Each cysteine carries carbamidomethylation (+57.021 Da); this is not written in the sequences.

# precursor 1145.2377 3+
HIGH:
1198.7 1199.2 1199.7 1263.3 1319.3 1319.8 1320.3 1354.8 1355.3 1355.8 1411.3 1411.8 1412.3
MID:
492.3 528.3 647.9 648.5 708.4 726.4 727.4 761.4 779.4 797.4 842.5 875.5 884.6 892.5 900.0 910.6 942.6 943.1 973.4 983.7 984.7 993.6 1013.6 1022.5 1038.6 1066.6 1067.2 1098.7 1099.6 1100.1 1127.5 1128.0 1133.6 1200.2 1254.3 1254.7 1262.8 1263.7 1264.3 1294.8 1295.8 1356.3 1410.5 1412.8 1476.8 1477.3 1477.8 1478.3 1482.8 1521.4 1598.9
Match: YGSSSMIALQTYFTSLSNGMPVDVKVQ[Deamidated]GPGAVK
Confidence: strong
Mods: deamidation on Q27 | Molecular formula: C152H241N37O49S2 | Mass error: -0.9 ppm | Intensity explained: 34% | Bonds covered: 14 of 32 | Source protein: SoxAX cytochrome complex subunit A (BAE27_09495, A0A1E7YLZ3) | Protein's organism: Acidithiobacillus caldus
Interpreted peaks: 492.3 [y10(2+)], 528.3 [y6], 708.4 [b7-H2O], 726.4 [b7], 779.4 [b8-H2O], 797.4 [b8], 842.5 [y17(2+) or y24(3+)], 884.6 [y9], 892.5 [b9-H2O], 910.6 [b9 or b17-H2O(2+)], 942.6 [y19(2+)], 983.7 [y10], 984.7 [y10+i], 1038.6 [b10], 1066.6 [y21(2+)], 1098.7 [y11], 1198.7 [y23(2+)], 1262.8 [y24(2+)], 1294.8 [y13], 1295.8 [y13+i], 1319.3 [y25(2+)], 1354.8 [y26(2+)], 1411.3 [y27(2+)], 1476.8 [y28(2+)], 1482.8 [y15]

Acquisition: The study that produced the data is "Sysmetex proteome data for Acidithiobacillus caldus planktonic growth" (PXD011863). Sample origin: Acidithiobacillus caldus. Sample conditions: material: planktonic cells. Digestion protease: trypsin. The instrument used was LTQ Orbitrap Elite. Low-resolution MS/MS; allow 0.5 m/z on fragment masses.